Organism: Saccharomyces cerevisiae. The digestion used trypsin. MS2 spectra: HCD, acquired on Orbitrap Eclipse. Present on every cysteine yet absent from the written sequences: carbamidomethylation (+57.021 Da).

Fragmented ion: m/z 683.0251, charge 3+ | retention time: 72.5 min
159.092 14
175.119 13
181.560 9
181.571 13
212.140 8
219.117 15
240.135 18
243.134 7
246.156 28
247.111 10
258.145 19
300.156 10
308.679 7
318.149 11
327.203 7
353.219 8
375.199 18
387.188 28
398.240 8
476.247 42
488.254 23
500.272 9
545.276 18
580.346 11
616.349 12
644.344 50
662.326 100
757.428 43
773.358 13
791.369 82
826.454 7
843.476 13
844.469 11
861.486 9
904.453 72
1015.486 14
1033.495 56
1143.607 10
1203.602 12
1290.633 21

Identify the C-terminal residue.
R, arginine.

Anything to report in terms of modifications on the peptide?
Yes, specifically oxidation on M1, acetylation on K4 and acetylation on K9.

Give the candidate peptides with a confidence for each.
M[+15.9949]VAK[+42.0106]GVISK[+42.0106]ELEWTEAR, probable

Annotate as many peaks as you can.
ion	m/z
y1+	175.12
y2+	246.16
y3+	375.20
y4+	476.25
y5+	662.33
y6+	791.37
y7+	904.45
y8+	1033.50
y9+	1203.60
y10+	1290.63
b2+	247.11
b3+	318.15
b4+	488.25
b5+	545.28
b6+	644.34
b7+	757.43
b10+	1143.61
y6-H2O+	773.36
y8-H2O+	1015.49
b6-CH4SO+	580.35
b8-H2O+	826.45
a2+	219.12
a6+	616.35
int. SK[+42.0106]-H2O	240.14
int. EL	243.13
int. SK[+42.0106]	258.15
int. K[+42.0106]E	300.16
int. K[+42.0106]GV	327.20
int. SK[+42.0106]E	387.19
int. VAK[+42.0106]G	398.24
int. ISK[+42.0106]E	500.27
immonium W	159.09